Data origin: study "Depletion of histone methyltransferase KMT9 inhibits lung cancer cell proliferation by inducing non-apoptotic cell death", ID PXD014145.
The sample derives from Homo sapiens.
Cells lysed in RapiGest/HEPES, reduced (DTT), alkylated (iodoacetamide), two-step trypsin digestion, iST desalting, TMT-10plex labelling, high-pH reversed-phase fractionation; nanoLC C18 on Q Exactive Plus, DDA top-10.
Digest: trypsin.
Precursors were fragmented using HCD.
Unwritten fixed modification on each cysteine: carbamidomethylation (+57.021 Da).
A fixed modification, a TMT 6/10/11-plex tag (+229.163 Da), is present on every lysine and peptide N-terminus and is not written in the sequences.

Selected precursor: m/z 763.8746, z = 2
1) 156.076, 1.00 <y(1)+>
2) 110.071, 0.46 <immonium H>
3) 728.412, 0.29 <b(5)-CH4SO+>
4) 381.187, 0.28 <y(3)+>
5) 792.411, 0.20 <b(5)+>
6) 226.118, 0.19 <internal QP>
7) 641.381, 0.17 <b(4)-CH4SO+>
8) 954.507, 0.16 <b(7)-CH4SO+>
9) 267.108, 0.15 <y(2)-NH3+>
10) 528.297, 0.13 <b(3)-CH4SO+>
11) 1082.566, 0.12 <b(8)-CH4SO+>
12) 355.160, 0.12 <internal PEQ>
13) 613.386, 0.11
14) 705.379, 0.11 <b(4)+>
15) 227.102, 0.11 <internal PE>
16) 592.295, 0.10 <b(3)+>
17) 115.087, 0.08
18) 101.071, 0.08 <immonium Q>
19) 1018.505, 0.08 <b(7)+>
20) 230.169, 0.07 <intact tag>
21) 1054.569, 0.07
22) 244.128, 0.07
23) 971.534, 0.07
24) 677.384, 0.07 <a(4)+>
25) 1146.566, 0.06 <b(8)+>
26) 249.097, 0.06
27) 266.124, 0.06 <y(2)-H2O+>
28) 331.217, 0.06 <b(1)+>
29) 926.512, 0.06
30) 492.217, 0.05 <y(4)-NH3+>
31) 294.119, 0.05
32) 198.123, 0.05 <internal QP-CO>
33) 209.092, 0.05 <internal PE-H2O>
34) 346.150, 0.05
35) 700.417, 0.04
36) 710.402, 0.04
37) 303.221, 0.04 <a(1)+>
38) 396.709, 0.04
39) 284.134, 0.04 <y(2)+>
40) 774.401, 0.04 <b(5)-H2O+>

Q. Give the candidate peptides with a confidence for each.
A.
1) TM[Oxidation]NISPEQPQH 99%

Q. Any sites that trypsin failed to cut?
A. Count: 0.

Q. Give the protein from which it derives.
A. SEC23-interacting protein (SEC23IP, Q9Y6Y8), residues 990 to 1000.